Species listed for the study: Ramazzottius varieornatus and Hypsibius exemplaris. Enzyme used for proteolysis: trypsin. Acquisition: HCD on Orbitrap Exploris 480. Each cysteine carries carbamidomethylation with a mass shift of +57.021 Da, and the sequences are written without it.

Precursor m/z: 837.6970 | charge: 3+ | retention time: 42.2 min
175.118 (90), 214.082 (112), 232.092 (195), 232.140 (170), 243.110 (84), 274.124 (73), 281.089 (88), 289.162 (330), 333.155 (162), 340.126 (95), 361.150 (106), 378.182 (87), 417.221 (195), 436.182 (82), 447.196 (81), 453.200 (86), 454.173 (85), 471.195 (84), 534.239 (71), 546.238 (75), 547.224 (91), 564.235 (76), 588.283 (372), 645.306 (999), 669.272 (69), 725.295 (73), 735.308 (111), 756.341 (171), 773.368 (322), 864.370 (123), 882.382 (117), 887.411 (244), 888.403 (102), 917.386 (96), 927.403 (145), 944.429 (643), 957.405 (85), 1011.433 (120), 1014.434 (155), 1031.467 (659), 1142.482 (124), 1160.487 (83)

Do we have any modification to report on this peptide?
Modifications to report: none.

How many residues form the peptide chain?
Peptide length = 28 residues.

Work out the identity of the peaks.
| m/z | ion |
|---|---|
| 175.118 | y1 |
| 214.082 | b3-H2O |
| 232.092 | b3 |
| 232.140 | y2 |
| 243.110 | internal NQ |
| 289.162 | y3 |
| 333.155 | internal FGQ |
| 361.150 | b4-H2O |
| 417.221 | y4 |
| 436.182 | b5 |
| 546.238 | b6-H2O |
| 547.224 | b6-NH3 |
| 564.235 | b6 |
| 588.283 | y6 |
| 645.306 | y7 |
| 735.308 | b9 |
| 756.341 | y8-NH3 |
| 773.368 | y8 |
| 864.370 | b10-H2O |
| 882.382 | b10 |
| 887.411 | y9 |
| 917.386 | y20++ |
| 927.403 | y10-NH3 |
| 944.429 | y10 |
| 1014.434 | y11-NH3 |
| 1031.467 | y11 |
| 1142.482 | y12-NH3 |

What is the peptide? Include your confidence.
SGSFGQGGGFQGGGGNQSGNQGGNQGGR (almost certain, 99%)

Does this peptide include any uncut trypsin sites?
It has none.